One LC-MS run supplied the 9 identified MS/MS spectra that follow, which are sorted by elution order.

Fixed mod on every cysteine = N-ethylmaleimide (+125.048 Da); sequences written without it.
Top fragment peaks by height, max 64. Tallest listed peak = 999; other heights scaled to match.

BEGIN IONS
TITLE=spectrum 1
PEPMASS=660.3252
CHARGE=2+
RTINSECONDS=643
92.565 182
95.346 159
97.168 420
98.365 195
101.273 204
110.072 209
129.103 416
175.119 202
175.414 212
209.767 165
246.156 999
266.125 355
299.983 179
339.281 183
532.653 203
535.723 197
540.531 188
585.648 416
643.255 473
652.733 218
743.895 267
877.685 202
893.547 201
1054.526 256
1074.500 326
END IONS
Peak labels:
175.119 → y1
246.156 → y2
1054.526 → y9
266.125 → b2
1074.500 → b9
110.072 → imm(H)
First choice: HQEHKGEIDAR
Est. probability: 90%
Chemical formula: C54H86N20O19 | Precursor error: -1.5 ppm | Order not fixed by the main ion series: H1-Q2, E3-D9

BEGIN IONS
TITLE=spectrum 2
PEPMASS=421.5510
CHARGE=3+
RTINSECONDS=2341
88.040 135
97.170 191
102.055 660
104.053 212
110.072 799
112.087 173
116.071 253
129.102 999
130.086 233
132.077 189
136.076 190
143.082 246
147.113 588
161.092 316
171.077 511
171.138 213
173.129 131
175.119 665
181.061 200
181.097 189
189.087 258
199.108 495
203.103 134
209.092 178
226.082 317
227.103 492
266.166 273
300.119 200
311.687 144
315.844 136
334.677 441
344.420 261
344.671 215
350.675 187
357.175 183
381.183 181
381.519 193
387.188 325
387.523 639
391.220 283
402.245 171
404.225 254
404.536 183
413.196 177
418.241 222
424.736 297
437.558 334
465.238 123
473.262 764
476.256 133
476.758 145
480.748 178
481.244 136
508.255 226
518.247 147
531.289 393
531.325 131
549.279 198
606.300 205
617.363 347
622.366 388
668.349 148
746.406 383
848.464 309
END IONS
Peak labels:
147.113 → y1
622.366 → y6
311.687 → y6++
848.464 → y8
424.736 → y8++
473.262 → y9++
315.844 → y9+++
189.087 → b2
129.102 → y1-H2O
130.086 → y1-NH3
171.077 → b2-H2O
300.119 → b3-H2O
161.092 → a2
102.055 → imm(E)
110.072 → imm(H)
First choice: STEPPEPAHAVK
Est. probability: 90%
Chemical formula: C55H87N15O19 | Precursor error: +0.7 ppm | Order not fixed by the main ion series: S1-T2, P5-E6, P7-V11

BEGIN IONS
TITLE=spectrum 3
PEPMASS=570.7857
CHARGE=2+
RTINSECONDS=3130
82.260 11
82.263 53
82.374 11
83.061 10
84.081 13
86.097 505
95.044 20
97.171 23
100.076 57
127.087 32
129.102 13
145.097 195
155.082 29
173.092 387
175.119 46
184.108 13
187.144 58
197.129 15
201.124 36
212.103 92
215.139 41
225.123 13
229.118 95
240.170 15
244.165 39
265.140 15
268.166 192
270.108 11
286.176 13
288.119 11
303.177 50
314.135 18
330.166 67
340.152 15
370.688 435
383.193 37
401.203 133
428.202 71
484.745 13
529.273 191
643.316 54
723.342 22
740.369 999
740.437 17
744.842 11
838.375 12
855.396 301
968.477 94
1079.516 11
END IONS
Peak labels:
175.119 → y1
303.177 → y2
529.273 → y4
643.316 → y5
740.369 → y6
370.688 → y6++
855.396 → y7
428.202 → y7++
968.477 → y8
484.745 → y8++
173.092 → b2
286.176 → b3
401.203 → b4
723.342 → y6-NH3
838.375 → y7-NH3
155.082 → b2-H2O
268.166 → b3-H2O
383.193 → b4-H2O
145.097 → a2
184.108 → int PN-CO
187.144 → int TI-CO
197.129 → int TI-H2O
201.124 → int ID-CO
212.103 → int PN
215.139 → int TI
229.118 → int ID
330.166 → int TID
86.097 → imm(L/I)
First choice: ATIDPNPEQR
Est. probability: 99%
Chemical formula: C47H77N15O18 | Precursor error: -0.2 ppm | Order not fixed by the main ion series: A1-T2, P7-E8

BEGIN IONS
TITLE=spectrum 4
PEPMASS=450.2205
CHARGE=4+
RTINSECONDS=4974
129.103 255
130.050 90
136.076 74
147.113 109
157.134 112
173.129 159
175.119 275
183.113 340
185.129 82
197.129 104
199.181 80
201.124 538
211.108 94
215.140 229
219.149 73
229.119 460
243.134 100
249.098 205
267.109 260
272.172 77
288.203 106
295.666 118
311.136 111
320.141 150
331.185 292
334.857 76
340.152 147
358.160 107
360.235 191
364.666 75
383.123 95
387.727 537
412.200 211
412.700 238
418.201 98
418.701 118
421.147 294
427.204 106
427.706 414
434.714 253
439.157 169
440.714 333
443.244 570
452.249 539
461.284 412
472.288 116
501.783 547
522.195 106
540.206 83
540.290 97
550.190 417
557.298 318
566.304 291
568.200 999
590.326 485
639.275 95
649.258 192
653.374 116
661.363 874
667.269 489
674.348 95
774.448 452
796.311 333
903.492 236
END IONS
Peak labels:
175.119 → y1
360.235 → y3
461.284 → y4
590.326 → y5
295.666 → y5++
661.363 → y6
331.185 → y6++
774.448 → y7
387.727 → y7++
903.492 → y8
452.249 → y8++
501.783 → y9++
334.857 → y9+++
566.304 → y10++
267.109 → b2
439.157 → b4
568.200 → b5
667.269 → b6
796.311 → b7
443.244 → y8-H2O++
557.298 → y10-H2O++
249.098 → b2-H2O
421.147 → b4-H2O
550.190 → b5-H2O
649.258 → b6-H2O
540.206 → a5
639.275 → a6
157.134 → int LA-CO
185.129 → int LA
201.124 → int EV-CO
211.108 → int EV-H2O
215.140 → int EL-CO
229.119 → int EV
243.134 → int EL
340.152 → int EVE-H2O
358.160 → int EVE
First choice: EHGDEVEVELAETGKR
Est. probability: 99%
Chemical formula: C74H120N22O30 | Precursor error: -0.7 ppm | Order not fixed by the main ion series: E1-H2, G3-D4, G14-K15

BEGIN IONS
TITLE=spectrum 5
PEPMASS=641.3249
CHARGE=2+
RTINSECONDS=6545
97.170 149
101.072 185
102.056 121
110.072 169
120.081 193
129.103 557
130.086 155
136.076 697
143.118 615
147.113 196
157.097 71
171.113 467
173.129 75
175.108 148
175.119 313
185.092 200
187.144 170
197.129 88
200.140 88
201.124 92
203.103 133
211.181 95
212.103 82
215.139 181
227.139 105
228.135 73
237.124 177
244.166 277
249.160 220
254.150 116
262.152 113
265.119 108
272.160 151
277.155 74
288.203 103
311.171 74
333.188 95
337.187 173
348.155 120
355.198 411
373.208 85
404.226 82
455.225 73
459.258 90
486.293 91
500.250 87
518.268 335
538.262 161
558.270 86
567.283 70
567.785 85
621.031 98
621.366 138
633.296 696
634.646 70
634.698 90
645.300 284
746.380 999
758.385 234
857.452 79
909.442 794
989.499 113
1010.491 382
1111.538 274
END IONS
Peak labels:
175.119 → y1
262.152 → y2
333.188 → y3
404.226 → y4
518.268 → y5
633.296 → y6
746.380 → y7
909.442 → y8
455.225 → y8++
1010.491 → y9
1111.538 → y10
171.113 → b2
272.160 → b3
373.208 → b4
254.150 → b3-H2O
355.198 → b4-H2O
143.118 → a2
244.166 → a3
175.108 → int TT-CO
185.092 → int TT-H2O
187.144 → int IT-CO
197.129 → int IT-H2O
203.103 → int TT
215.139 → int IT
237.124 → int TY-CO
249.160 → int YI-CO
265.119 → int TY
277.155 → int YI
136.076 → imm(Y)
First choice: GITTYIDNAASR
Est. probability: 99%
Chemical formula: C54H88N16O20 | Precursor error: -0.6 ppm | Order not fixed by the main ion series: G1-I2

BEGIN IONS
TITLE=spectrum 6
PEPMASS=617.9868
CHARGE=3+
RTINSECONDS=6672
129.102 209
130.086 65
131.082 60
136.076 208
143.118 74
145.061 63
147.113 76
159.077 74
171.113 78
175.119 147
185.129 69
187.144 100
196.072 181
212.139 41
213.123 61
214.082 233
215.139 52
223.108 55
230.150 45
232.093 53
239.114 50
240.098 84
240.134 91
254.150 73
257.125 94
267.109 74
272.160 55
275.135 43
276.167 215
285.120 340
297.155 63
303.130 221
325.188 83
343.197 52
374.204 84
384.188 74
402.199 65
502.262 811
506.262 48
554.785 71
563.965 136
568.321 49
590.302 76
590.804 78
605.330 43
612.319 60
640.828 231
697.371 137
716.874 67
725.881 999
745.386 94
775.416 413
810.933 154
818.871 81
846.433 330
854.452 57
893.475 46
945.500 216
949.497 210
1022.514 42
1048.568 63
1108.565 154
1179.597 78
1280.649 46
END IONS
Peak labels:
175.119 → y1
276.167 → y2
502.262 → y4
745.386 → y6
846.433 → y7
945.500 → y8
1108.565 → y9
554.785 → y9++
1179.597 → y10
590.302 → y10++
1280.649 → y11
640.828 → y11++
697.371 → y12++
725.881 → y13++
775.416 → y14++
810.933 → y15++
854.452 → y16++
145.061 → b2
232.093 → b3
303.130 → b4
402.199 → b5
716.874 → y13-H2O++
214.082 → b3-H2O
285.120 → b4-H2O
384.188 → b5-H2O
275.135 → a4
374.204 → a5
131.082 → int SA-CO
143.118 → int AV-CO
159.077 → int SA
171.113 → int AV
187.144 → int LT-CO
212.139 → int TK-H2O
215.139 → int LT
230.150 → int TK
254.150 → int GLT-H2O
272.160 → int GLT
343.197 → int GLTA
136.076 → imm(Y)
590.804 → y10++ isotope
First choice: GSSAVGLTAYVTKDPETR
Est. probability: 99%
Chemical formula: C79H130N22O29 | Precursor error: +0.6 ppm | Order not fixed by the main ion series: G1-S2, K13-D14, P15-E16

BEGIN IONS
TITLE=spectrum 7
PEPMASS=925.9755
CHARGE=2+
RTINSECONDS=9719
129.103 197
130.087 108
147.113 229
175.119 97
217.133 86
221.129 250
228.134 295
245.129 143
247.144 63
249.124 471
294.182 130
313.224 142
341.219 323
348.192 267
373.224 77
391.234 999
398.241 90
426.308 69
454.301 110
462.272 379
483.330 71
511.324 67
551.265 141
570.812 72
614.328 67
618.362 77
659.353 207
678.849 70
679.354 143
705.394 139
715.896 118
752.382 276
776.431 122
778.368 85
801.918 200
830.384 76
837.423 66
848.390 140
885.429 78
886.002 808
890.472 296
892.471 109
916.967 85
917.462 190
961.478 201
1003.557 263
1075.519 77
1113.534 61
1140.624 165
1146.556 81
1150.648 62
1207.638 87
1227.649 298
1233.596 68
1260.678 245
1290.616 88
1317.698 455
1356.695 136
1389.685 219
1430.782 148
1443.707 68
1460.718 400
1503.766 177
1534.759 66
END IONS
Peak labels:
147.113 → y1
294.182 → y2
391.234 → y3
462.272 → y4
618.362 → y6
705.394 → y7
776.431 → y8
890.472 → y9
1003.557 → y10
1140.624 → y11
570.812 → y11++
1227.649 → y12
614.328 → y12++
1356.695 → y13
678.849 → y13++
1503.766 → y14
752.382 → y14++
801.918 → y15++
249.124 → b2
348.192 → b3
848.390 → b7
961.478 → b8
1075.519 → b9
1146.556 → b10
1233.596 → b11
1290.616 → b12
1389.685 → b13
1460.718 → b14
129.103 → y1-H2O
130.087 → y1-NH3
373.224 → y3-H2O
830.384 → b7-H2O
221.129 → a2
916.967 → precursor-H2O++
917.462 → precursor-NH3++
217.133 → int PF-CO
228.134 → int LN
245.129 → int PF
247.144 → int FV
First choice: TFVFESHLNASGVAPFK
Est. probability: 99%
Chemical formula: C87H127N21O24 | Precursor error: +0.1 ppm | Order not fixed by the main ion series: T1-F2

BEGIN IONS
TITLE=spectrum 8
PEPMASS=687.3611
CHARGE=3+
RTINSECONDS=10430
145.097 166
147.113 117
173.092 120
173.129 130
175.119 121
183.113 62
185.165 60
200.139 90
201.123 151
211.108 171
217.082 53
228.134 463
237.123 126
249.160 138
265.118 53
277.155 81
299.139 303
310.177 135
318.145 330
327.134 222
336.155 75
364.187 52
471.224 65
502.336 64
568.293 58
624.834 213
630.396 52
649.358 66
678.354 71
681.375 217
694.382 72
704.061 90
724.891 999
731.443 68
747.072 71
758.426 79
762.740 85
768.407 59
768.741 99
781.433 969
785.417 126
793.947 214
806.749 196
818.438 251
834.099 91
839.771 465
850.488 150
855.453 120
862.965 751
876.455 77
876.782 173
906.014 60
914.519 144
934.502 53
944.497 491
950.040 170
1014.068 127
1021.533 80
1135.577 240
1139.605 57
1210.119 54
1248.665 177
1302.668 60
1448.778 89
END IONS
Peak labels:
147.113 → y1
310.177 → y2
649.358 → y5
934.502 → y7
1021.533 → y8
1135.577 → y9
568.293 → y9++
1248.665 → y10
624.834 → y10++
681.375 → y11++
1448.778 → y12
724.891 → y12++
781.433 → y13++
862.965 → y14++
944.497 → y15++
173.092 → b2
336.155 → b3
318.145 → b3-H2O
145.097 → a2
173.129 → int LS-CO
183.113 → int LS-H2O
200.139 → int LN-CO
201.123 → int LS
217.082 → int SE
228.134 → int LN
237.123 → int TY-CO
249.160 → int YL-CO
265.118 → int TY
277.155 → int YL
299.139 → int YY-CO
327.134 → int YY
364.187 → int YLS
First choice: ATYYLSILNSERPELYK
Est. probability: 99%
Chemical formula: C95H146N22O29 | Precursor error: -0.6 ppm | Order not fixed by the main ion series: A1-T2, E11-R12, P13-L15

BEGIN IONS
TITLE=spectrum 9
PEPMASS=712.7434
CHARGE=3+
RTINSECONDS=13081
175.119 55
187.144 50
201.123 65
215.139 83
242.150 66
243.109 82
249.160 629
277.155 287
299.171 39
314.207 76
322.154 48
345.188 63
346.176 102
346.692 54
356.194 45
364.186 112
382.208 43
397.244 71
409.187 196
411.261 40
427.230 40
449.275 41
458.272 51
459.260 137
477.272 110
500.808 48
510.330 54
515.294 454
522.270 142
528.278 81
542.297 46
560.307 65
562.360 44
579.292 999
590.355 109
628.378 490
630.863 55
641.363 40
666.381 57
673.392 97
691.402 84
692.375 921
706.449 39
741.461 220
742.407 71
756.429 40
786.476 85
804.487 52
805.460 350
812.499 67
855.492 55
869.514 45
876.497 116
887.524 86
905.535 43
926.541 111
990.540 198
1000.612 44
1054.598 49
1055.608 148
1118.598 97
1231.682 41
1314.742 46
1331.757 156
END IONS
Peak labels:
175.119 → y1
322.154 → y2
409.187 → y3
522.270 → y4
579.292 → y5
692.375 → y6
346.692 → y6++
805.460 → y7
876.497 → y8
990.540 → y9
1118.598 → y10
1231.682 → y11
277.155 → b2
364.186 → b3
477.272 → b4
590.355 → b5
691.402 → b6
804.487 → b7
905.535 → b8
1331.757 → b12
345.188 → y3-CH4SO
458.272 → y4-CH4SO
515.294 → y5-CH4SO
628.378 → y6-CH4SO
741.461 → y7-CH4SO
812.499 → y8-CH4SO
926.541 → y9-CH4SO
1054.598 → y10-CH4SO
346.176 → b3-H2O
459.260 → b4-H2O
673.392 → b6-H2O
786.476 → b7-H2O
887.524 → b8-H2O
1000.612 → b9-H2O
1314.742 → b12-NH3
249.160 → a2
449.275 → a4
562.360 → a5
187.144 → int LT-CO
201.123 → int IS
215.139 → int LT
242.150 → int LQ
243.109 → int QN
299.171 → int NAI
314.207 → int ISL
356.194 → int LQN
427.230 → int LQNA
First choice: YISLLTLTLQNAILGLSM(ox)R
Est. probability: 99%
Chemical formula: C96H166N24O28S | Precursor error: +2.8 ppm | Order not fixed by the main ion series: Y1-I2

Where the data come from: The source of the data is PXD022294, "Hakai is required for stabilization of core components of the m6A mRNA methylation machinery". This one is from Drosophila melanogaster. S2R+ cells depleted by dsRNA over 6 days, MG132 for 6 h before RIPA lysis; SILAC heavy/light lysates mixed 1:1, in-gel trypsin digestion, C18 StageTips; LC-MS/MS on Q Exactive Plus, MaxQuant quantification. The sample: strain: S2R+; material: cells; genotype: control knockdown (lacZ dsRNA). Proteolysis: trypsin. The spectra come from Q Exactive Plus, and fragmentation was by HCD.